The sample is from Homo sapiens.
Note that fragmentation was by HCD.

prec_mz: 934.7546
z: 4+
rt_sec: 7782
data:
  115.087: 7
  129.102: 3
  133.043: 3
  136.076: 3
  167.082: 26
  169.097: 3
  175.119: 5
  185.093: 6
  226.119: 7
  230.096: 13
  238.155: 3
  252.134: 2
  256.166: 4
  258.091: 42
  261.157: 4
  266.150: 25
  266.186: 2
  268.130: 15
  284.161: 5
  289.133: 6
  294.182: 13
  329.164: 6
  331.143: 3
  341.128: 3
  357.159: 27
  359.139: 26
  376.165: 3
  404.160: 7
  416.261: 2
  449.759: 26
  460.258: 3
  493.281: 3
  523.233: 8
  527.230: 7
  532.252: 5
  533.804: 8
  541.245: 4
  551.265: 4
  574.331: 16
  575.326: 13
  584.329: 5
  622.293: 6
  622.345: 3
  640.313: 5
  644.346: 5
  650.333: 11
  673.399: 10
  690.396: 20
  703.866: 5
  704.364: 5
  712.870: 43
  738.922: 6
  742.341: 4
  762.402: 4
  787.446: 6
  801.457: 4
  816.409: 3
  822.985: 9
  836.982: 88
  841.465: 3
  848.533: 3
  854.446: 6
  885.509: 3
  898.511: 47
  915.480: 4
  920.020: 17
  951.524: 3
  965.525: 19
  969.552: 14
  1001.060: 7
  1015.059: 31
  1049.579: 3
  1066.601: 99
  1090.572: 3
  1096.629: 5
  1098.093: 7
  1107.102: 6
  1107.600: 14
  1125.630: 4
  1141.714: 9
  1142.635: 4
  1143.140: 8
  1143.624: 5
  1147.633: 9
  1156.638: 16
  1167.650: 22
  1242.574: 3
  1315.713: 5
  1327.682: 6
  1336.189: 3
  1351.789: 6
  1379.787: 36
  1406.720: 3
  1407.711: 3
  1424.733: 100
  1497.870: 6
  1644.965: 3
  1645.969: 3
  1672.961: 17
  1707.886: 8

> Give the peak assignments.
[(175.119, "y1 +R"), (416.261, "y3 +QI"), (574.331, "y5 +GT"), (673.399, "y6 +V"), (801.457, "y7 +Q"), (898.511, "y8 +P"), (449.759, "y8²⁺"), (969.552, "y9 +A"), (1066.601, "y10 +P"), (533.804, "y10²⁺"), (1167.650, "y11 +T"), (584.329, "y11²⁺"), (1327.682, "y12 +C[Carbamidomethyl]"), (1424.733, "y13 +P"), (712.870, "y13²⁺"), (762.402, "y14²⁺ +V"), (1707.886, "y16 +PS"), (854.446, "y16²⁺"), (404.160, "b4"), (532.252, "b5 +K"), (841.465, "b8 +PVI"), (1096.629, "b10 +RV"), (1379.787, "b13 +PSV"), (690.396, "b13²⁺"), (738.922, "b14²⁺ +P"), (787.446, "b15²⁺ +P"), (1672.961, "b16 +V"), (836.982, "b16²⁺"), (885.509, "b17²⁺ +P"), (965.525, "b18²⁺ +C[Carbamidomethyl]"), (1015.059, "b19²⁺ +V"), (1107.102, "b21²⁺ +PS"), (1156.638, "b22²⁺ +V"), (1049.579, "y10-NH3"), (575.326, "y11-H2O²⁺"), (1406.720, "y13-H2O"), (1407.711, "y13-NH3"), (703.866, "y13-H2O²⁺"), (226.119, "b3-H2O"), (1098.093, "b21-H2O²⁺"), (1147.633, "b22-H2O²⁺"), (376.165, "a4"), (1351.789, "a13"), (1644.965, "a16"), (167.082, "int(PS-H2O)"), (169.097, "int(PA)"), (185.093, "int(PS)"), (230.096, "int(PC[Carbamidomethyl]-CO)"), (258.091, "int(PC[Carbamidomethyl])"), (266.150, "int(PAP)"), (284.161, "int(VPS)"), (289.133, "int(C[Carbamidomethyl]K)"), (294.182, "int(VPP)"), (341.128, "int(PC[Carbamidomethyl]T-H2O)"), (357.159, "int(VPC[Carbamidomethyl])"), (359.139, "int(PC[Carbamidomethyl]T)"), (493.281, "int(PAPQV)"), (527.230, "int(PC[Carbamidomethyl]TPA)"), (541.245, "int(PC[Carbamidomethyl]VPS)"), (551.265, "int(PPVPC[Carbamidomethyl])"), (640.313, "int(PC[Carbamidomethyl]VPSV)"), (650.333, "int(PPVPC[Carbamidomethyl]V)"), (133.043, "immonium C(cam)"), (704.364, "y13-H2O²⁺+i"), (1107.600, "b21²⁺+i"), (1645.969, "a16+i")]

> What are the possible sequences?
ATAC[Carbamidomethyl]KPVIRVPSVPPVPC[Carbamidomethyl]VPSVPC[Carbamidomethyl]TPAPQVGTQIR (confidence 99%)